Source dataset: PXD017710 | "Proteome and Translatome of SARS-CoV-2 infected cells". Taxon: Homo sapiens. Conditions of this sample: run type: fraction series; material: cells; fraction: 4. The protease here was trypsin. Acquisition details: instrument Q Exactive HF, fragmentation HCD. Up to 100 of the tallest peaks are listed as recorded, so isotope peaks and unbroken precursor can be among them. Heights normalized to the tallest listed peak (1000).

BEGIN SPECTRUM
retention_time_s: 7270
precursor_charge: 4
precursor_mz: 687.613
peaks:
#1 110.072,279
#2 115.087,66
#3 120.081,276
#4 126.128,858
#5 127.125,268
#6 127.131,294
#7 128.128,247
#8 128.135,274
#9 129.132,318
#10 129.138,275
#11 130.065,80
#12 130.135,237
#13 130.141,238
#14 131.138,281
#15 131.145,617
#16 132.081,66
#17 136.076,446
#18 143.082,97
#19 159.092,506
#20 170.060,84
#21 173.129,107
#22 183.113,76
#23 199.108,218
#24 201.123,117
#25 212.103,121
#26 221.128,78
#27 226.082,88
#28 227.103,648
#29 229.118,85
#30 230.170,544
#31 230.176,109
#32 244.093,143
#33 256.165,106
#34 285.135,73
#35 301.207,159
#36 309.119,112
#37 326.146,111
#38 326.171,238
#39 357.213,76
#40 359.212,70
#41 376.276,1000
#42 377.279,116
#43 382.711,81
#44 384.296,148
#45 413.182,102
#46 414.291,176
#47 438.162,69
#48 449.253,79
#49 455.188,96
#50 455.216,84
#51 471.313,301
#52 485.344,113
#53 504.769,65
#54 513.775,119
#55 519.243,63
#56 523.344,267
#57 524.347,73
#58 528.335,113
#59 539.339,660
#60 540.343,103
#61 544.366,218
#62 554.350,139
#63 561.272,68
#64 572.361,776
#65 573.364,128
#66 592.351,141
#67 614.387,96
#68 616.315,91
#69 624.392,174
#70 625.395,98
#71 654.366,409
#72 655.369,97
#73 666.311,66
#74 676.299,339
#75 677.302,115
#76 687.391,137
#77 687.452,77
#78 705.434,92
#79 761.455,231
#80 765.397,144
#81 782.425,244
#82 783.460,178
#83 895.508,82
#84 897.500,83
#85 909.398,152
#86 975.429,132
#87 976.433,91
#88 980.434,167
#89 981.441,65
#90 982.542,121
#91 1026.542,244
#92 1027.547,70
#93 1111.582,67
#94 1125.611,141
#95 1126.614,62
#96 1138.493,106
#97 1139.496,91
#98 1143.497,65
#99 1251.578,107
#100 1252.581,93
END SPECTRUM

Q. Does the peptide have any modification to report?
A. Yes. Modification list: a TMT 6/10/11-plex tag on the N-terminus and a TMT 6/10/11-plex tag on K20.

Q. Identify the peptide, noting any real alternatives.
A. [TMT6plex]-ALGTPNNEVWPEVESLQDYK[TMT6plex] (near certain)

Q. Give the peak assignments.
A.
ion	m/z
y1	376.276
y2	539.339
y3	654.366
y4	782.425
y5	895.508
y6	982.542
y7	1111.582
b1	301.207
b2	414.291
b3	471.313
b4	572.361
b6	783.460
b7	897.500
b8	1026.542
b9	1125.611
y4-NH3	765.397
y4-H2O++	382.711
b4-H2O	554.350
a4	544.366
internal SL-CO	173.129
internal SL-H2O	183.113
internal TP	199.108
internal SL	201.123
internal PN	212.103
internal NE-H2O	226.082
internal PE	227.103
internal EV	229.118
internal NE	244.093
internal PNN	326.146
internal PEV	326.171
internal WPE	413.182
internal PNNE	455.188
internal PEVE	455.216
Y immonium	136.076
W immonium	159.092
tag ion	230.170
reporter	126.128
reporter	127.125
reporter	127.131
reporter	128.128
reporter	128.135
reporter	129.132
reporter	129.138
reporter	130.135
reporter	130.141
reporter	131.138
reporter	131.145
y1 iso1	377.279
y2 iso1	540.343
b4 iso1	573.364
y3 iso1	655.369
b8 iso1	1027.547
b9 iso1	1126.614